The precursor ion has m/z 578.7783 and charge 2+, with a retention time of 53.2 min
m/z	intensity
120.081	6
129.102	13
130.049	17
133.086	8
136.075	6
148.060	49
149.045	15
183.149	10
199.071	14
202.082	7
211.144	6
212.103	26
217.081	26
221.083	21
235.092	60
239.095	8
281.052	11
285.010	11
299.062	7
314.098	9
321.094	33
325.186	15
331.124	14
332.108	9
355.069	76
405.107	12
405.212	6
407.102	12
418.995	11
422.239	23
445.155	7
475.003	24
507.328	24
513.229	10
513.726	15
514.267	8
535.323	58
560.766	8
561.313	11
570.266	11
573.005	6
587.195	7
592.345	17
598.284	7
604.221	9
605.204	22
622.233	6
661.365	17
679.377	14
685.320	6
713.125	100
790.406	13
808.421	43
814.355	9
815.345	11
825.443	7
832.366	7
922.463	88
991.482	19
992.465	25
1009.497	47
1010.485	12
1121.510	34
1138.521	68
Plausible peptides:
1) IPNPIGSENSE (confidence 75%)
2) PINPIGSENSE (confidence 25%)
These differ by one swap of neighbours.
Observed mass: 1155.542 Da
Matched peaks (top candidate):
148.060: y1
235.092: y2
622.233: y6
832.366: y8
211.144: b2
325.186: b3
422.239: b4
535.323: b5
592.345: b6
679.377: b7
808.421: b8
922.463: b9
1009.497: b10
130.049: y1-18
217.081: y2-18
331.124: y3-18
332.108: y3-17
604.221: y6-18
605.204: y6-17
814.355: y8-18
815.345: y8-17
405.212: b4-17
661.365: b7-18
790.406: b8-18
991.482: b10-18
992.465: b10-17
183.149: a2
507.328: a5
570.266: precursor-17^2
202.082: NS internal
212.103: PN internal
598.284: PIGSEN internal

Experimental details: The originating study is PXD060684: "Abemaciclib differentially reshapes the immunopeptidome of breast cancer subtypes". The sample under study is from Homo sapiens. Experimental condition: strain: CAMA-1; material: cell line; health: breast adenocarcinoma (HR+); treatment: abemaciclib. No digest: the peptides were measured without adding a protease. The data come from LTQ FT.